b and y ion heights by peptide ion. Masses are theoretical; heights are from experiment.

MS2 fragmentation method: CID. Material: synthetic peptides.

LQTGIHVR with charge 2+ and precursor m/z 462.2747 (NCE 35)
175.119 | 6% y1
242.150 | 35% b2
274.187 | 8% y2
341.703 | 10% y6^2
343.198 | 10% b3
405.733 | 12% y7^2
411.246 | 37% y3
513.303 | 2% b5
524.330 | 4% y4
581.352 | 25% y5
650.362 | 4% b6
682.399 | 100% y6
749.430 | 6% b7

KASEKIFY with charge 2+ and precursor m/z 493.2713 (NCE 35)
182.081 | 28% y1
200.139 | 11% b2
329.150 | 83% y2
393.705 | 28% y6^2
402.734 | 100% b7^2
416.214 | 14% b4
442.234 | 6% y3
544.309 | 22% b5
570.329 | 11% y4
657.393 | 56% b6
699.371 | 6% y5
786.403 | 69% y6
804.461 | 36% b7
857.440 | 100% y7

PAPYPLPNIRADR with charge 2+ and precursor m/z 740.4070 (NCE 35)
266.150 | 2% b3
361.183 | 2% y3
421.236 | 2% y7^2
429.213 | 5% b4
477.778 | 1% y8^2
517.284 | 8% y4
526.266 | 22% b5
595.838 | 2% b11^2
607.836 | 4% y10^2
630.368 | 1% y5
639.350 | 7% b6
653.351 | 3% b12^2
656.362 | 100% y11^2
691.881 | 14% y12^2
841.464 | 5% y7
1051.601 | 10% y9
1119.631 | 3% b10
1190.668 | 1% b11
1305.695 | 57% b12

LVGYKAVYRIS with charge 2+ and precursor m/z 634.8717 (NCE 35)
213.160 | 11% b2
219.134 | 1% y2
270.181 | 15% b3
375.235 | 11% y3
418.753 | 25% y7^2
433.245 | 12% b4
447.758 | 1% b8^2
500.285 | 11% y8^2
525.808 | 52% b9^2
528.795 | 90% y9^2
538.298 | 42% y4
561.340 | 12% b5
578.330 | 16% y10^2
582.350 | 76% b10^2
637.367 | 3% y5
708.404 | 100% y6
731.445 | 17% b7
836.499 | 49% y7
894.508 | 6% b8
999.562 | 6% y8
1050.609 | 4% b9
1056.584 | 32% y9

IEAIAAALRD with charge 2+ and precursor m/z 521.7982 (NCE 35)
243.134 | 11% b2
290.146 | 5% y2
314.171 | 10% b3
400.735 | 2% y8^2
403.230 | 9% y3
427.255 | 9% b4
455.279 | 100% b9^2
465.256 | 1% y9^2
474.267 | 11% y4
498.292 | 8% b5
545.304 | 15% y5
569.329 | 7% b6
616.341 | 29% y6
640.366 | 7% b7
729.425 | 7% y7
753.451 | 4% b8
800.462 | 25% y8
909.552 | 9% b9
929.505 | 1% y9

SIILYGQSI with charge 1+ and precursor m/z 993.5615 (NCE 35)
314.207 | 7% b3
347.193 | 2% y3
404.214 | 1% y4
427.292 | 15% b4
567.277 | 38% y5
590.355 | 37% b5
647.376 | 14% b6
680.361 | 45% y6
775.435 | 57% b7
793.445 | 25% y7
862.467 | 100% b8

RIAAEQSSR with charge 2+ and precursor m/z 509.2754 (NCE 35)
175.119 | 23% y1
262.151 | 4% y2
270.192 | 4% b2
335.188 | 8% b6^2
349.183 | 8% y3
374.683 | 8% y7^2
378.704 | 8% b7^2
412.267 | 23% b4
422.220 | 8% b8^2
431.225 | 31% y8^2
477.242 | 100% y4
541.309 | 92% b5
606.284 | 12% y5
669.368 | 38% b6
677.321 | 15% y6
748.358 | 50% y7
756.400 | 19% b7
843.432 | 35% b8
861.442 | 62% y8

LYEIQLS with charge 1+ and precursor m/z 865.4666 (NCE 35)
277.155 | 1% b2
347.193 | 3% y3
406.197 | 5% b3
460.277 | 3% y4
519.281 | 9% b4
589.319 | 2% y5
647.340 | 25% b5
760.424 | 100% b6

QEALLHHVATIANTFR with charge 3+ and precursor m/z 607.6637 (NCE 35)
258.108 | 9% b2
322.187 | 9% y2
329.146 | 9% b3
411.727 | 9% y7^2
415.219 | 9% b7^2
423.235 | 9% y3
442.230 | 32% b4
447.246 | 14% y8^2
464.754 | 14% b8^2
500.272 | 23% b9^2
537.278 | 73% y4
550.796 | 32% b10^2
555.314 | 5% b5
565.309 | 59% y10^2
608.315 | 32% y5
633.839 | 86% y11^2
642.857 | 18% b12^2
690.381 | 41% y12^2
721.399 | 36% y6
746.923 | 14% y13^2
782.441 | 73% y14^2
822.447 | 77% y7
823.936 | 18% b15^2
829.432 | 5% b7
846.963 | 14% y15^2
893.484 | 100% y8
992.552 | 14% y9